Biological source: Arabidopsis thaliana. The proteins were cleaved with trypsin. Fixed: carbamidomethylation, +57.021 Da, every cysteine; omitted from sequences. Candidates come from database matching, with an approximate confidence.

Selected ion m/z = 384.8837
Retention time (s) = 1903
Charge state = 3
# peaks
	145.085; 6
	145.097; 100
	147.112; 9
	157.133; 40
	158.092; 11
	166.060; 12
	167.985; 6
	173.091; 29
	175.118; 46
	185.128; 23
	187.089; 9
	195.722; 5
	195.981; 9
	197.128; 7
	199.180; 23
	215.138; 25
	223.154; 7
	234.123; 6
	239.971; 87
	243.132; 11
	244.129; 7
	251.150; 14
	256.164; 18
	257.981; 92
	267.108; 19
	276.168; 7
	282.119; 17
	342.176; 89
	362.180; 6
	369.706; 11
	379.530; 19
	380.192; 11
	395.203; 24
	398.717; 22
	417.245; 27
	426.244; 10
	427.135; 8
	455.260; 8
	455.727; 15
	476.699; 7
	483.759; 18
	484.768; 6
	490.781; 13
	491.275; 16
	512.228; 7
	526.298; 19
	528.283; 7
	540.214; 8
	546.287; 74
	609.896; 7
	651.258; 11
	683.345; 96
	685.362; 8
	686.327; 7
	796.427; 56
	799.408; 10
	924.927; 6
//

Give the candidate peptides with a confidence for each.
#1 TAAIIHELER [high, 99%]

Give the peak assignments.
145.10 -> a2 | 157.13 -> int AI-CO | 158.09 -> y1-NH3 | 173.09 -> b2 | 175.12 -> y1 | 185.13 -> int AI | 215.14 -> int EL-CO | 223.15 -> int IH-CO | 243.13 -> int EL | 244.13 -> b3 | 251.15 -> int IH | 256.16 -> int AAI | 267.11 -> int HE | 342.18 -> y5++ | 362.18 -> int IHE-H2O | 380.19 -> int IHE | 398.72 -> y6++ | 417.25 -> y3 | 455.26 -> y7++ | 490.78 -> y8++ | 526.30 -> y9++ | 546.29 -> y4 | 683.35 -> y5 | 796.43 -> y6